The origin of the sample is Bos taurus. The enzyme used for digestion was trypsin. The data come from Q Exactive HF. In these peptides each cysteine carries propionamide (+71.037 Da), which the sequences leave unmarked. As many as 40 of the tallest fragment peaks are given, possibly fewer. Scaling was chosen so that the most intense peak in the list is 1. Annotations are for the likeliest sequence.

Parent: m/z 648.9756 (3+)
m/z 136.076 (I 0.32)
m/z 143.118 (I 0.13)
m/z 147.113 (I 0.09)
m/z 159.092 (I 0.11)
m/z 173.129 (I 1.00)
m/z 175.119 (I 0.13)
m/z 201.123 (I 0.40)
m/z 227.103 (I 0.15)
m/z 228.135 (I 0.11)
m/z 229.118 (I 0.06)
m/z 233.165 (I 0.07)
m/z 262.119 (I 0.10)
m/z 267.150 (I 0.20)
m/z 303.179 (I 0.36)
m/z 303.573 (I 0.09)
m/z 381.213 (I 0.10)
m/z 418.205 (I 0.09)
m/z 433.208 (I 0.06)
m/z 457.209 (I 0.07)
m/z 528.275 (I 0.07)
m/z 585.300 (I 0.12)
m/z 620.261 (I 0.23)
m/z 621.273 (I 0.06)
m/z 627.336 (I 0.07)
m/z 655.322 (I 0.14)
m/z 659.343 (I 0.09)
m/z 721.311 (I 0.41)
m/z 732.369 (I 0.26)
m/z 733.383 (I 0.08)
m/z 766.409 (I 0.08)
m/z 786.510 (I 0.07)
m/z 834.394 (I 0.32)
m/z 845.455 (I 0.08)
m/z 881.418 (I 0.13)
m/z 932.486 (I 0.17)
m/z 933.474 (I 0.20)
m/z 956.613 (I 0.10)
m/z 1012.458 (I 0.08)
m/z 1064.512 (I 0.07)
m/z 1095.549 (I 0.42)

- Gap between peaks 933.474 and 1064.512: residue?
  Delta = 131.038; match: methionine (M) (residue mass 131.040).

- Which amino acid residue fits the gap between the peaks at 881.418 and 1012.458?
  The peaks are 131.040 apart, matching methionine (M) with residue mass 131.040.

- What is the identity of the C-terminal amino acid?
  That is arginine (R).

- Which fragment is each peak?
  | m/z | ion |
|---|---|
| 175.119 | y(1) |
| 262.119 | internal FGG |
| 267.150 | a(2) |
| 303.179 | y(2) |
| 418.205 | y(3) |
| 457.209 | internal VPEM |
| 620.261 | y(5) |
| 655.322 | b(6) |
| 721.311 | y(6) |
| 834.394 | y(7) |
| 881.418 | b(8) |
| 933.474 | y(8) |
| 1012.458 | b(9) |
| 1064.512 | y(9) |

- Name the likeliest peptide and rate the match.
  #1 FFGGFVPEMVLTSDDQR, 99%